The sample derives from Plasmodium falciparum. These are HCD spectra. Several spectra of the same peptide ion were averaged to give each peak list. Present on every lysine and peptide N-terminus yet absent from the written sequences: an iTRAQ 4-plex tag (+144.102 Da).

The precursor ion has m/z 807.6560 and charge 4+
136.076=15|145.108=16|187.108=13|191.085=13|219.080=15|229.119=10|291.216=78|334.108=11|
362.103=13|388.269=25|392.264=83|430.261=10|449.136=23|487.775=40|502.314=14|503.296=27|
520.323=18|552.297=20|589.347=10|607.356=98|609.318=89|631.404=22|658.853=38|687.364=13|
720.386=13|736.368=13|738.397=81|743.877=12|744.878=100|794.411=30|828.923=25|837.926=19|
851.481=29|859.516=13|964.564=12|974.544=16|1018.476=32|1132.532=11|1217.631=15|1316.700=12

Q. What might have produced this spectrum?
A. VKDLDDENVGDVSMDDVELIMSQTK 0.99

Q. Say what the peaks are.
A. 145.108 = whole tag; 187.108 = int VS; 191.085 = int SM-CO; 219.080 = int SM; 229.119 = int DL; 291.216 = y1+; 334.108 = int SMD; 362.103 = int MDD; 392.264 = y2+; 430.261 = b5++; 449.136 = int SMDD; 487.775 = b6++; 502.314 = y3-H2O+; 503.296 = y3-NH3+; 520.323 = y3+; 552.297 = b7++; 589.347 = y4-H2O+; 607.356 = y4+; 609.318 = b8++; 631.404 = b3+; 658.853 = b9++; 687.364 = b10++; 720.386 = y5-H2O+; 736.368 = b11-NH3++; 738.397 = y5+; 744.878 = b11++; 794.411 = b12++; 828.923 = b13-H2O++; 837.926 = b13++; 851.481 = y6+; 859.516 = b5+; 964.564 = y7+; 974.544 = b6+; 1018.476 = b16++; 1132.532 = b18++; 1217.631 = b8+; 1316.700 = b9+

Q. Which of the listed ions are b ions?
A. b3, b5, b6, b7, b8, b9, b10, b11, b12, b13, b16 and b18.

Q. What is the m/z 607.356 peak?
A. The ion y4+ gives the peak at m/z 607.356; it corresponds to the last 4 residues (SQTK), charge 1+.

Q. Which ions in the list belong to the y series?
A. y1, y2, y3, y4, y5, y6 and y7.